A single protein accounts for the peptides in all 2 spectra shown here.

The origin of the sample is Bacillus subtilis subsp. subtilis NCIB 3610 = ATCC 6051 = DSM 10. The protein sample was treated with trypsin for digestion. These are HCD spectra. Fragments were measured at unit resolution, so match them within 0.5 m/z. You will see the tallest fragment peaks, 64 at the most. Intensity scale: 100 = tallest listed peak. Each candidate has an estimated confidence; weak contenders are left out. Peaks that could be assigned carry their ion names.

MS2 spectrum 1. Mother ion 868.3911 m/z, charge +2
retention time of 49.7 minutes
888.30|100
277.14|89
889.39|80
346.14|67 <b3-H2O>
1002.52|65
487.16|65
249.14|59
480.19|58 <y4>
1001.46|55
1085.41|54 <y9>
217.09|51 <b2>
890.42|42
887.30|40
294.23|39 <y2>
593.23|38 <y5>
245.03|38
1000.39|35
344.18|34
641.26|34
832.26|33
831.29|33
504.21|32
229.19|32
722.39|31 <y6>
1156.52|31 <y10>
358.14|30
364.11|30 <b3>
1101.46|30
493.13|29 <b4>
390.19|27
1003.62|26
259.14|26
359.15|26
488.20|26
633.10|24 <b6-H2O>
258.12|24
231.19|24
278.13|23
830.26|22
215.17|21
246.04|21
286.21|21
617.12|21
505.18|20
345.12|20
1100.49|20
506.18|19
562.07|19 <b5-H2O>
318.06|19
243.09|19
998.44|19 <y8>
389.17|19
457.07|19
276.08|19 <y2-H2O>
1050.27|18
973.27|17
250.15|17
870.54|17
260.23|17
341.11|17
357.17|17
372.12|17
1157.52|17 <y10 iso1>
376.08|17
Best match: DTFESASEFELGEFK
Match probability: 99%

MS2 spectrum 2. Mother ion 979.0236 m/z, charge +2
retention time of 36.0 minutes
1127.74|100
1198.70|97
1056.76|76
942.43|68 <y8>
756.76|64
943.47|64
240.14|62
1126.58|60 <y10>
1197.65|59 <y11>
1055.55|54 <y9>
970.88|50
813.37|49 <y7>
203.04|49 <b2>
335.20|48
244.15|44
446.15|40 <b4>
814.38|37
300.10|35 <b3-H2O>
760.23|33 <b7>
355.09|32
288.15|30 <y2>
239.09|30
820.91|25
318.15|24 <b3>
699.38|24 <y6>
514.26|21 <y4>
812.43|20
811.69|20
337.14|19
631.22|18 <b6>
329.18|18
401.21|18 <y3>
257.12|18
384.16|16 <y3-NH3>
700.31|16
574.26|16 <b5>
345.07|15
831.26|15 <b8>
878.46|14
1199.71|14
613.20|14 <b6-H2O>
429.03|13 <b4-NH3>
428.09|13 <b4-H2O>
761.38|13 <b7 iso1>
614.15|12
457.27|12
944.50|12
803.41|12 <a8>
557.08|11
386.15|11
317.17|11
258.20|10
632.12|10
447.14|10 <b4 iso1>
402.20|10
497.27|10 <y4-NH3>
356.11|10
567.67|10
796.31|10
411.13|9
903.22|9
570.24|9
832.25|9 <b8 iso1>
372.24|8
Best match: TTDQKGEAAIENGQLILR
Match probability: 99%

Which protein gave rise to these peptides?
Putative dipeptidase YtjP (ytjP, O34944).

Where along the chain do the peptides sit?
TTDQKGEAAIENGQLILR (244-261), DTFESASEFELGEFK (361-375).

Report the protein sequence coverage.
Covered: 33 of 463 residues = 7%.